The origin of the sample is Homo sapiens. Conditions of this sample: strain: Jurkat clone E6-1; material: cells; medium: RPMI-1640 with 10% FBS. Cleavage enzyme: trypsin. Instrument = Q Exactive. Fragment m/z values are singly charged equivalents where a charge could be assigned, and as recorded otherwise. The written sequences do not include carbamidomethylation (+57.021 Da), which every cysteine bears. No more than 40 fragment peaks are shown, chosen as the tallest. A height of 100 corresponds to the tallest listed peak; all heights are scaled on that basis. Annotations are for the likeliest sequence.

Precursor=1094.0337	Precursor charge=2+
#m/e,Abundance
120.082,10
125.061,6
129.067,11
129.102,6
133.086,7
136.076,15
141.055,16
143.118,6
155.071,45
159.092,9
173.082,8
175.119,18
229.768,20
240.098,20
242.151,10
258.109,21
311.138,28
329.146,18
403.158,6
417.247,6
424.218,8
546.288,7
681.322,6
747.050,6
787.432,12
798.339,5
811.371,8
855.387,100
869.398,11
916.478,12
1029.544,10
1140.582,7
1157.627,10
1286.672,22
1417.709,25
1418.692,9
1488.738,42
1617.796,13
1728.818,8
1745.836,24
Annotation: [(175.12, "y1 +R"), (417.25, "y3 +LE"), (546.29, "y4 +E"), (787.43, "y6 +QL"), (916.48, "y7 +E"), (1029.54, "y8 +L"), (1157.63, "y9 +Q"), (1286.67, "y10 +E"), (1417.71, "y11 +M"), (1488.74, "y12 +A"), (1617.80, "y13 +E"), (1745.84, "y14 +Q"), (258.11, "b2 +EQ"), (329.15, "b3 +A"), (1140.58, "y9-NH3"), (1728.82, "y14-NH3"), (240.10, "b2-H2O"), (311.14, "b3-H2O"), (424.22, "b4-H2O"), (681.32, "b6-H2O"), (242.15, "internal LQ")]
Leading candidate: EQALQEAMEQLEQLELER (very strong, 99%)
Elemental formula: C91H151N25O35S
Monoisotopic mass: 2186.0525 Da
Backbone bonds with an ion: 14 of 17
Neutral mass: 2186.053 Da
Order not shown by the fragments: E1-Q2, Q13-L14, L16-E17